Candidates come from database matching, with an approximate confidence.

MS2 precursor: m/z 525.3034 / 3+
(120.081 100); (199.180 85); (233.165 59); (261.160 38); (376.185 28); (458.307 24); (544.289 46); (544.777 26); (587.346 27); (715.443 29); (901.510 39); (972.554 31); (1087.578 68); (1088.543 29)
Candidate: ILFLDAADKELVAR
Probability: 90%
Mods: none
Precursor error: +0.5 ppm
Bond coverage: 6 of 13
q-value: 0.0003
Protein's organism: Streptococcus pneumoniae
Neutral mass: 1572.888 Da
Order not shown by the fragments: I1-L4, A7-D8, L11-R14
Marked peaks: imm(F) 120.081, a2 199.180, y10 1087.578, internal LF-CO 233.165, y10++ 544.289, y8 901.510, internal LF 261.160, y9 972.554, y6 715.443, internal FLD 376.185, y5 587.346, y4 458.307

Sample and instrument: Species listed for the study: Streptococcus pneumoniae TIGR4 and Streptococcus pneumoniae D39. Digestion protease: trypsin. Fragmentation: HCD; instrument: Q Exactive HF.